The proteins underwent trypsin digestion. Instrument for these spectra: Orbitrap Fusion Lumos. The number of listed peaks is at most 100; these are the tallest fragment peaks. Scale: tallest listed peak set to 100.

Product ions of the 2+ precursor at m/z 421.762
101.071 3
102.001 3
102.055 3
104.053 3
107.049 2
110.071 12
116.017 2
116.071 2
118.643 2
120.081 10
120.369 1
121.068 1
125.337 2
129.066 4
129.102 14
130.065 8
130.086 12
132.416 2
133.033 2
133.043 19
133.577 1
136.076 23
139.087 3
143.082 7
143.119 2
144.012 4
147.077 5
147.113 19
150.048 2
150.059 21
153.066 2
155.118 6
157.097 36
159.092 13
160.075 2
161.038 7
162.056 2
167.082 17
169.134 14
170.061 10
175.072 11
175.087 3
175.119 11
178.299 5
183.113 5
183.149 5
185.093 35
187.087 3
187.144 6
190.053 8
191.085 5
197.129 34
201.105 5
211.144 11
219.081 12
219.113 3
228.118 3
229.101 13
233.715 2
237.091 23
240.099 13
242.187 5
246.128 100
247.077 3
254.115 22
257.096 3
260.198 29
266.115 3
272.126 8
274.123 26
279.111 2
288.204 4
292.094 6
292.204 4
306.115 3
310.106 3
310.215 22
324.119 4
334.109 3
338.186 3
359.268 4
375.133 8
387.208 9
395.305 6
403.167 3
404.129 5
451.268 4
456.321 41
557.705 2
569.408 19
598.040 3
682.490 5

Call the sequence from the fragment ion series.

The precursor m/z of 421.762 at charge 2+ translates to a neutral mass of 841.509 Da.

y-ion series, C-terminus onward, starting at 19.018 (water plus a proton):
y1 147.113: +128.095 = K
y2 260.198: +113.085 = L/I
y3 359.268: +99.070 = V
y4 456.321: +97.053 = P
y5 569.408: +113.087 = L/I
y6 682.490: +113.082 = L/I
Spacing between the final y ion and MH+: 160.03 = C(+57.02)

b series read N-terminus first; origin at a proton (1.007):
b2 274.123: +273.116 = a gap that fits C(+57.02) + L/I, or S + W (order open)
b3 387.208: +113.085 = L/I

It matches C[Carbamidomethyl]LLPVLK, which is 841.510 Da by calculation. Telling L from I takes more than these masses.

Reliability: 0.99
Interpreted peaks: y1 +K (147.11); y2 +L (260.20); y3 +V (359.27); y4 +P (456.32); y5 +L (569.41); y6 +L (682.49); b2 +C[Carbamidomethyl]L (274.12); b3 +L (387.21); y1-H2O (129.10); y1-NH3 (130.09); y2-H2O (242.19); a1 (133.04); a2 (246.13); int LPV (310.22)